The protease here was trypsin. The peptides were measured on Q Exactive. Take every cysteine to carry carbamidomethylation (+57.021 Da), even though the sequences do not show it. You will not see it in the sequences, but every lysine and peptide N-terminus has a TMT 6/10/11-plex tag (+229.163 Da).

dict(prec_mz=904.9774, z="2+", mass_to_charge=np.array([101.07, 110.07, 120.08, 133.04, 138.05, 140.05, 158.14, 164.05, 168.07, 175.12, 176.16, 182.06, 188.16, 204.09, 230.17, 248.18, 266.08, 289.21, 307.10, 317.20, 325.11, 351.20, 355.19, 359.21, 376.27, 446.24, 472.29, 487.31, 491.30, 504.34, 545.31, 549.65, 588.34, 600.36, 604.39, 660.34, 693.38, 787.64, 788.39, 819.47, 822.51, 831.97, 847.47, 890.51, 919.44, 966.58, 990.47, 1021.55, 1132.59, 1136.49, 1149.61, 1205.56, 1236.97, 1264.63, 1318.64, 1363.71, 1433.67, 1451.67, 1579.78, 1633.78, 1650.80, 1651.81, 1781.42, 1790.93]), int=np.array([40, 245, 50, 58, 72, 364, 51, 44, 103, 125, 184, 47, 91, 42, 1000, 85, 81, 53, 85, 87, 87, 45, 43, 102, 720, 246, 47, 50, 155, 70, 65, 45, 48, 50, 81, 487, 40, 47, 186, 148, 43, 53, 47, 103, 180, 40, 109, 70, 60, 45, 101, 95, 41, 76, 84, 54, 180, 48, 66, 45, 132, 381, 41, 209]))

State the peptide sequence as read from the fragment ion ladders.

Precursor neutral mass is 1807.940 Da (m/z 904.9774, charge state 2+).

y ions: C-terminus first, starting mass water plus a proton (19.018):
y1 376.27: +357.25 = K(+229.16)
y2 491.30: +115.03 = D
y3 604.39: +113.09 = L/I
y5 819.47: +215.08 = maybe N + T, or Q + S; order not shown
y6 890.51: +71.04 = A
y7 1021.55: +131.04 = M
y8 1149.61: +128.06 = Q
y9 1264.63: +115.02 = D
y10 1363.71: +99.08 = V
Subtract the last y ion from the whole peptide (MH+): 445.24 = maybe D + T, or E + S, after taking off the terminal +229.16; order not shown

b fragments, read from the N-terminus, starting with one proton (1.007):
b1 317.20: +316.19 = S with the terminal +229.16
b2 446.24: +129.04 = E
b3 545.31: +99.07 = V
b4 660.34: +115.03 = D
b5 788.39: +128.05 = Q
b6 919.44: +131.05 = M
b7 990.47: +71.03 = A
b9 1205.56: +215.09 = maybe N + T, or Q + S; order not shown
b10 1318.64: +113.08 = L/I
b11 1433.67: +115.03 = D
From the final b ion to the full peptide (MH+, water subtracted): 357.27 = K(+229.16)

Sequence with mass gaps: SEVDQMA{215.09}LDK. I and L are not distinguished.

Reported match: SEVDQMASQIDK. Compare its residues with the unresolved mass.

Gap 215.09 -> SQ (215.091)
Peptide mass: 1807.939 Da (calculated).

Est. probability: 99%
Ions assigned:
  376.27 y1
  491.30 y2
  604.39 y3
  819.47 y5
  890.51 y6
  1021.55 y7
  1149.61 y8
  1264.63 y9
  1363.71 y10
  317.20 b1
  446.24 b2
  545.31 b3
  660.34 b4
  788.39 b5
  919.44 b6
  990.47 b7
  1205.56 b9
  1318.64 b10
  1433.67 b11
  1132.59 y8-NH3
  289.21 a1
  101.07 Q immonium
  230.17 cleaved tag